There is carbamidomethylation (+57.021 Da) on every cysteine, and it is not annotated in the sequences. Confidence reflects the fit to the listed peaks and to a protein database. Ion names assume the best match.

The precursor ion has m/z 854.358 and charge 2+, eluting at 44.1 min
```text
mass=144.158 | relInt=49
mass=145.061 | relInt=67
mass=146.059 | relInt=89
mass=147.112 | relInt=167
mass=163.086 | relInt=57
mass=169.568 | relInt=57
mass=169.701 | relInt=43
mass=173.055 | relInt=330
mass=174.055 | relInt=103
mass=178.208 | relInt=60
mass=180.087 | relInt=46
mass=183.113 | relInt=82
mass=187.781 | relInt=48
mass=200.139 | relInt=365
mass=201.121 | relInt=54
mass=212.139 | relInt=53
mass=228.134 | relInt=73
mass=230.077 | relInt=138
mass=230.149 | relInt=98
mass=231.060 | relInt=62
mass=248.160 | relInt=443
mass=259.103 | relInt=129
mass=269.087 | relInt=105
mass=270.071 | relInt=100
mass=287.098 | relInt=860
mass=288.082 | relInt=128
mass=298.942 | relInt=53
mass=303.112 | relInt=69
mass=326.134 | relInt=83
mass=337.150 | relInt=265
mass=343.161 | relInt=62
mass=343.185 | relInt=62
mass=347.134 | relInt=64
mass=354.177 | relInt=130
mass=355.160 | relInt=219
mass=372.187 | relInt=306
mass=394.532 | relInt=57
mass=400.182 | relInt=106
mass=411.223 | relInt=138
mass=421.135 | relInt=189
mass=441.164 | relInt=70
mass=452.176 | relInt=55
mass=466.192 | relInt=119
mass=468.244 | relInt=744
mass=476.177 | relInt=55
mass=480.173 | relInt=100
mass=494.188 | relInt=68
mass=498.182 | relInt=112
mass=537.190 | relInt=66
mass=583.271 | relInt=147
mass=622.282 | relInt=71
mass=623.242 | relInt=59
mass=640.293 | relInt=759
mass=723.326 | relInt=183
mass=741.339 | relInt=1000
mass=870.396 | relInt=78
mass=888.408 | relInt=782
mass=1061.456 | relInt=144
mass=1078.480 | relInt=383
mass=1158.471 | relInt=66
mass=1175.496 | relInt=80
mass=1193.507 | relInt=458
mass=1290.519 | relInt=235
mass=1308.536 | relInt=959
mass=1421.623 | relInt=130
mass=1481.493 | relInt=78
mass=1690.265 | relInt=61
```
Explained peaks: 147.112 y1, 248.160 y2, 411.223 y3, 468.244 y4, 583.271 y5, 640.293 y6, 741.339 y7, 888.408 y8, 1078.480 y9, 1193.507 y10, 1308.536 y11, 1421.623 y12, 173.055 b2, 287.098 b3, 400.182 b4, 230.149 y2-H2O, 622.282 y6-H2O, 723.326 y7-H2O, 870.396 y8-H2O, 1061.456 y9-NH3, 1175.496 y10-H2O, 1290.519 y11-H2O, 269.087 b3-H2O, 270.071 b3-NH3, 498.182 b5-NH3, 145.061 a2, 259.103 a3, 372.187 a4, 200.139 internal-NI-CO, 228.134 internal-NI, 230.077 internal-DN, 231.060 internal-DD, 343.161 internal-DNI, 421.135 internal-DDW[Trp->Kynurenin]
Shortlist:
- GDNIDDW[Trp->Kynurenin]FTGDGYTK (prob. 90%)
PTMs: oxidation to kynurenine on W7; Calculated monoisotopic mass: 1706.7060 Da; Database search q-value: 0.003; Protein match: GldM (gldM, A5FIT0); Protein's organism: Flavobacterium johnsoniae; Precursor neutral mass: 1706.701 Da; Order taken from the database: G1-D2

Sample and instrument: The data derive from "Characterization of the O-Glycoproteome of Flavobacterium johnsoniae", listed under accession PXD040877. The sample was prepared from Flavobacterium johnsoniae UW101. Sample conditions: strain: UW101; extract: SDS-PAGE gel bands, trypsin digest. The digest was prepared with trypsin. Instrument: Orbitrap Fusion Lumos.